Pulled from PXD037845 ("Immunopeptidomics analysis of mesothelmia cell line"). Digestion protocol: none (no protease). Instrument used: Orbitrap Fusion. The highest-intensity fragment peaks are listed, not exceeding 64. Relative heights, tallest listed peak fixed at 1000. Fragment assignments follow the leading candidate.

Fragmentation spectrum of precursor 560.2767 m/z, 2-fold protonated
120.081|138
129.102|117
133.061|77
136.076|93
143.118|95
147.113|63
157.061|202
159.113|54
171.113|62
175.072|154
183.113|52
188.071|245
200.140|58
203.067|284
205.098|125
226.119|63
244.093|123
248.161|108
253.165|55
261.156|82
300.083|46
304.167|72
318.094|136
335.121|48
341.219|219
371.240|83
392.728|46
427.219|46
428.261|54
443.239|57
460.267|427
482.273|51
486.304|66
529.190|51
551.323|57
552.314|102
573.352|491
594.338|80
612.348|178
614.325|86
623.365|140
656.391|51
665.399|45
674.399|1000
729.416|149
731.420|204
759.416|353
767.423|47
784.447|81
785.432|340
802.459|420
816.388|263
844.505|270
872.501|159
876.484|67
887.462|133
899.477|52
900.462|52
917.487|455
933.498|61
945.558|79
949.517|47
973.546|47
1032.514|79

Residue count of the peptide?
The peptide is 9 residues long.

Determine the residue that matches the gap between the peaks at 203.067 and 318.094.
Gap: 115.027 | Match: aspartate (D) | Residue mass: 115.027

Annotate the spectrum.
ion	m/z
y1	205.098
y2	304.167
y3	460.267
y4	573.352
y5	674.399
y6	802.459
y7	917.487
y8	1032.514
b2	203.067
b3	318.094
b7	816.388
y3-NH3	443.239
y5-H2O	656.391
y6-H2O	784.447
y6-NH3	785.432
y6-H2O(2+)	392.728
y7-H2O	899.477
y7-NH3	900.462
b3-H2O	300.083
b5-H2O	529.190
a2	175.072
int(DQ)	244.093
int(TIR)	371.240

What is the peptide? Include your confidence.
SDDQTIRVW
How sure: 99%

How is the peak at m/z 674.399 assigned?
mz=674.399; ion=y5; description=the last 5 residues (TIRVW), charge 1+

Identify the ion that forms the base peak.
At m/z 674.399: y5, corresponding to the last 5 residues (TIRVW), charge 1+.

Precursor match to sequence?
Since the calculated m/z is 560.2751, the error works out to +2.9 ppm.

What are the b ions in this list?
b2, b3 and b7.